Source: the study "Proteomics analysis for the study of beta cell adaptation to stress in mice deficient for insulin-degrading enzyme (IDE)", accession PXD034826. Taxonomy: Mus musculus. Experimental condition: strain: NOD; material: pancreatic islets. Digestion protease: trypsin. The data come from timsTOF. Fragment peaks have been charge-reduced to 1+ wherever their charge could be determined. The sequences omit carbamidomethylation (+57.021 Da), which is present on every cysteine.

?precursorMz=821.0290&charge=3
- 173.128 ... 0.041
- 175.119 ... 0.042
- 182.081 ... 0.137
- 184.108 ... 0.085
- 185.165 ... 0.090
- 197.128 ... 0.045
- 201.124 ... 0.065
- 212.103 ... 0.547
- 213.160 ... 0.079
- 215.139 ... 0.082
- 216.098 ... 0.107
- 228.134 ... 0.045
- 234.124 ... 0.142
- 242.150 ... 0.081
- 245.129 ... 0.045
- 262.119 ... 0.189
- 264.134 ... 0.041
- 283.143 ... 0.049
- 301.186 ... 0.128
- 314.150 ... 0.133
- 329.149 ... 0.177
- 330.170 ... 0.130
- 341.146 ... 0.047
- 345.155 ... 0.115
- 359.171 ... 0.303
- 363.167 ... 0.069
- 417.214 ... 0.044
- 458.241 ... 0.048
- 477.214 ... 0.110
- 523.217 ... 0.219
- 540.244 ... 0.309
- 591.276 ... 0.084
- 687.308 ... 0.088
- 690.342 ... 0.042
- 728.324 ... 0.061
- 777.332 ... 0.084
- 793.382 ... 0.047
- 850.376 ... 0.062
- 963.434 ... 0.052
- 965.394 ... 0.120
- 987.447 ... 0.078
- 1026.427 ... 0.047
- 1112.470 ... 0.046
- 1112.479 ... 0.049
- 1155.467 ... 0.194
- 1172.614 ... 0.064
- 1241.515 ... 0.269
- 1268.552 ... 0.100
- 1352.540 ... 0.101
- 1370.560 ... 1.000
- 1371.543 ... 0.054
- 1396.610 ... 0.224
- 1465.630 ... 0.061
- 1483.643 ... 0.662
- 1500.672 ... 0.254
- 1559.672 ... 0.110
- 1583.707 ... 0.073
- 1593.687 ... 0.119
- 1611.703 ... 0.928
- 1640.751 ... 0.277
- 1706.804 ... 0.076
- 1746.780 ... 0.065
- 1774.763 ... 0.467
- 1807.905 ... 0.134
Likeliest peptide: TNPHREDDFEELQYFPNFY
Match probability: 0.99
Chemical formula: C113H149N27O36; Matched intensity: 63%; Organism: Mus musculus; Cleavage: one end was not made by the enzyme
Annotated peaks:
y1+ +Y	182.081
y2+ +F	329.149
y4+ +PN	540.244
y5+ +F	687.308
b2+ +TN	216.098
b7+	850.376
b9+ +DF	1112.479
b10+ +E	1241.515
b11+ +E	1370.560
b12+ +L	1483.643
b13+ +Q	1611.703
b14+ +Y	1774.763
y4-NH3+	523.217
b6-H2O++	359.171
b11-H2O+	1352.540
b12-H2O+	1465.630
b13-H2O+	1593.687
a13+	1583.707
internal NP-CO	184.108
internal NP	212.103
internal NF-CO	234.124
internal LQ	242.150
internal FP	245.129
internal NF	262.119